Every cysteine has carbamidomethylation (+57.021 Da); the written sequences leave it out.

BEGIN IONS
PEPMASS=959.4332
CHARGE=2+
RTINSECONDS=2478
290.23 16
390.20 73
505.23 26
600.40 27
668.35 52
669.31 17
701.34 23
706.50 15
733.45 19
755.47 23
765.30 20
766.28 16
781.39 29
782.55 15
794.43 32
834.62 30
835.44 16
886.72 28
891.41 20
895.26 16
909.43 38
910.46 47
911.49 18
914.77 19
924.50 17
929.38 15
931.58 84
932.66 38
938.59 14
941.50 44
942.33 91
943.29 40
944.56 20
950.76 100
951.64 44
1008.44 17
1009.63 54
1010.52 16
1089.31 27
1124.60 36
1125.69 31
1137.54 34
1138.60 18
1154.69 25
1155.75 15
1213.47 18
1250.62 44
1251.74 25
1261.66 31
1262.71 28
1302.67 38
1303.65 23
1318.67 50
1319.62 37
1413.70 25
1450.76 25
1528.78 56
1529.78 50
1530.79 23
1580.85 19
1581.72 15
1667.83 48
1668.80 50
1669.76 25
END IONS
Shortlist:
  HLSMMGHDVEIYDAGDK	99%
Modified residues: none
Error: +6.3 ppm
Explained intensity: 58%
Bond coverage: 11 of 16
Neutral mass: 1916.852 Da
Peptide ends: one end was not made by the enzyme
Order taken from the database: H1-L2, A14-K17
Peak assignments:
| m/z | ion |
|---|---|
| 390.20 | y4 |
| 505.23 | y5 |
| 668.35 | y6 |
| 781.39 | y7 |
| 910.46 | y8 |
| 1009.63 | y9 |
| 1124.60 | y10 |
| 1261.66 | y11 |
| 1318.67 | y12 |
| 1580.85 | y14 |
| 1667.83 | y15 |
| 834.62 | y15^2+ |
| 600.40 | b5 |
| 794.43 | b7 |
| 909.43 | b8 |
| 1008.44 | b9 |
| 1137.54 | b10 |
| 1250.62 | b11 |
| 1413.70 | b12 |
| 1528.78 | b13 |
| 891.41 | b8-H2O |
| 950.76 | precursor-H2O^2+ |
| 669.31 | y6 isotope |
| 782.55 | y7 isotope |
| 911.49 | y8 isotope |
| 1010.52 | y9 isotope |
| 1125.69 | y10 isotope |
| 1138.60 | b10 isotope |
| 1251.74 | b11 isotope |
| 1262.71 | y11 isotope |
| 1319.62 | y12 isotope |
| 1529.78 | b13 isotope |
| 1668.80 | y15 isotope |

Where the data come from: Organism of origin: Cutibacterium granulosum DSM 20700. Proteolysis was carried out with trypsin. Instrument: Orbitrap Fusion Lumos (fragmentation by CID). Fragment m/z values are accurate only to about 0.5.